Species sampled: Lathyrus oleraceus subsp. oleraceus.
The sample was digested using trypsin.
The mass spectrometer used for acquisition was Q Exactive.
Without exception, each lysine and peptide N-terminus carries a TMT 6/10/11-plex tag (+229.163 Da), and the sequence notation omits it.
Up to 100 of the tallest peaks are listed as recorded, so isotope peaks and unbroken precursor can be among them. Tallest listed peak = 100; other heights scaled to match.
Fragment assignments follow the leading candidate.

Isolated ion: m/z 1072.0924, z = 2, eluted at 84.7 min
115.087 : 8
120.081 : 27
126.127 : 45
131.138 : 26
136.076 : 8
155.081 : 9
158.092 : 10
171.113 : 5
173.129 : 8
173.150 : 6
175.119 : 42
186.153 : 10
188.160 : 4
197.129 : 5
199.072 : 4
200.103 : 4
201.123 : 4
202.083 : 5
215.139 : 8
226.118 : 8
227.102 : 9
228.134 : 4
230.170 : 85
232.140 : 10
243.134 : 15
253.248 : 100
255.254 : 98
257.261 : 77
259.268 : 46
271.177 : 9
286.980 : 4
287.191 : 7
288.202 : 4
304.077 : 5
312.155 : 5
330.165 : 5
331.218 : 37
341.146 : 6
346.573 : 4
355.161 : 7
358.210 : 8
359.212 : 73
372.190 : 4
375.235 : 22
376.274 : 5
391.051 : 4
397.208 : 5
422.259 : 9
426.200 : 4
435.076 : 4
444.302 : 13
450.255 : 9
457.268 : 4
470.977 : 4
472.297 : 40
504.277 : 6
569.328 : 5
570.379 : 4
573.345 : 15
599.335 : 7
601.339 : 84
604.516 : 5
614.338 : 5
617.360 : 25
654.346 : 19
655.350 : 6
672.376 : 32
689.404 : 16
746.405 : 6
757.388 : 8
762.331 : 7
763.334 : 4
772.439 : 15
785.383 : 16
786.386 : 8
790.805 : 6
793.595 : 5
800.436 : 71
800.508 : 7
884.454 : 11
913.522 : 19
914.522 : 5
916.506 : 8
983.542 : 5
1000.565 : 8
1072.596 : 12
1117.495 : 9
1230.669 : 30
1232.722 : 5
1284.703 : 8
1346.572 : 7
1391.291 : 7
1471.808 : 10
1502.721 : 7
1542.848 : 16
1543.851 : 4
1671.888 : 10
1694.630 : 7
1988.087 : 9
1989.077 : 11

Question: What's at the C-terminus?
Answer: Arginine, R.

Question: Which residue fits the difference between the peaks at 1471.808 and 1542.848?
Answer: Gap: 71.040 | Match: alanine (A) | Residue mass: 71.037

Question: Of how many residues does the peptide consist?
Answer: The peptide is 17 residues long.

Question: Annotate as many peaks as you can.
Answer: 175.119 (y1) | 288.202 (y2) | 375.235 (y3) | 504.277 (y4) | 617.360 (y5) | 746.405 (y6) | 916.506 (y8) | 1230.669 (y11) | 1471.808 (y13) | 1542.848 (y14) | 1671.888 (y15) | 359.212 (b1) | 472.297 (b2) | 601.339 (b3) | 672.376 (b4) | 800.436 (b5) | 913.522 (b6) | 1284.703 (b10) | 158.092 (y1-NH3) | 271.177 (y2-NH3) | 358.210 (y3-NH3) | 331.218 (a1) | 444.302 (a2) | 573.345 (a3) | 772.439 (a5) | 171.113 (int. LG) | 173.129 (int. IS-CO) | 200.103 (int. AQ) | 201.123 (int. IS) | 202.083 (int. SN) | 215.139 (int. LE-CO) | 228.134 (int. NL) | 243.134 (int. LE) | 312.155 (int. LES-H2O) | 330.165 (int. LES) | 372.190 (int. SNLG) | 230.170 (intact tag) | 126.127 (tag reporter) | 131.138 (tag reporter) | 914.522 (b6 13C) | 1543.851 (y14 13C)

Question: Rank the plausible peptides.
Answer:
1. ELEAQISNLGLELESLR - high